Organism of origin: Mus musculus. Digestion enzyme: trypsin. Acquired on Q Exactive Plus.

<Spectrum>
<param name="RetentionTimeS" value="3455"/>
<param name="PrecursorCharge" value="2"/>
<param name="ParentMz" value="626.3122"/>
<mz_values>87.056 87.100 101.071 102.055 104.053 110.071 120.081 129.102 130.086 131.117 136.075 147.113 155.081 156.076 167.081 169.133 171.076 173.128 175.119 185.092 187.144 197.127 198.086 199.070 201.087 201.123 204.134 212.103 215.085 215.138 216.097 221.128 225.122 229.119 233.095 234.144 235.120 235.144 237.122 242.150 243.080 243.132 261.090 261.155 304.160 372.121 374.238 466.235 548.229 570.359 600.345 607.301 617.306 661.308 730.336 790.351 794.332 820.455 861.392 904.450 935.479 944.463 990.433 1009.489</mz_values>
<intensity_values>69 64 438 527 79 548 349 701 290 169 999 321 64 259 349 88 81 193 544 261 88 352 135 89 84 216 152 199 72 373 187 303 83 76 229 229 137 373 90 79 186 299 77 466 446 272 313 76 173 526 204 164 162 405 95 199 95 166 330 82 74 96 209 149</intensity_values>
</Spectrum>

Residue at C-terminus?
Lysine [K].

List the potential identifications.
QSTDSYPVIGGK, confident

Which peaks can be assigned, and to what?
101.071: a1, 129.102: y1-H2O, 130.086: y1-NH3, 136.075: Imm-Y, 147.113: y1, 198.086: b2-H2O, 199.070: b2-NH3, 204.134: y2, 216.097: b2, 261.155: y3, 374.238: y4, 570.359: y6, 617.306: parent-H2O^2, 820.455: y8, 935.479: y9

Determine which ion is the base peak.
m/z 136.075 is Imm-Y: the immonium ion of tyrosine.